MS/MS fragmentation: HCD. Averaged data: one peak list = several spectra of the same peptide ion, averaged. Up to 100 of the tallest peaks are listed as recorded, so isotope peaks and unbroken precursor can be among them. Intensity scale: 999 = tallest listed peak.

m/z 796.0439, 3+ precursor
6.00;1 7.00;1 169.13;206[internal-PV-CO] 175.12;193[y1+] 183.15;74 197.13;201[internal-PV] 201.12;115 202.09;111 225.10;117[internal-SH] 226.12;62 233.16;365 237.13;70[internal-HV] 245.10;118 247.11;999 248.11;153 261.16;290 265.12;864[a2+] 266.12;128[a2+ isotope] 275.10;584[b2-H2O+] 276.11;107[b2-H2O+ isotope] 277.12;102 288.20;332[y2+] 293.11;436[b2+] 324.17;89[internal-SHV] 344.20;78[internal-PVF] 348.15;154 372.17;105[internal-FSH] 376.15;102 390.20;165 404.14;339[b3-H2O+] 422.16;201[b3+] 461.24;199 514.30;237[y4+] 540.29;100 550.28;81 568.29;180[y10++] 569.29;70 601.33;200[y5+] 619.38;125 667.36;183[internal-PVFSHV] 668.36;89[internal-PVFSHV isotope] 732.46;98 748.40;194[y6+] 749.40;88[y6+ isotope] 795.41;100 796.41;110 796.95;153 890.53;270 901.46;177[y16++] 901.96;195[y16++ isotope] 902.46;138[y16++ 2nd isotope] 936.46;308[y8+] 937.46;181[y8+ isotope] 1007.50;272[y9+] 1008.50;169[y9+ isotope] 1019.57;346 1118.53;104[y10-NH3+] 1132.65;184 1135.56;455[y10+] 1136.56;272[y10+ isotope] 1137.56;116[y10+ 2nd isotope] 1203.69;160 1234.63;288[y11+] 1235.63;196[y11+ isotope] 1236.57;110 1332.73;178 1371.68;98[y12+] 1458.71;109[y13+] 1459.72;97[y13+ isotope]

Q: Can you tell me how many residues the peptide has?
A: Its length is 20 residues.

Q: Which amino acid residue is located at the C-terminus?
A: R = arginine.

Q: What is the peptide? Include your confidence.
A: EYEYPVFSHVQAGMFSPELR
Conf.: near certain

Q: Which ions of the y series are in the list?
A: y1, y2, y4, y5, y6, y8, y9, y10, y11, y12, y13 and y16.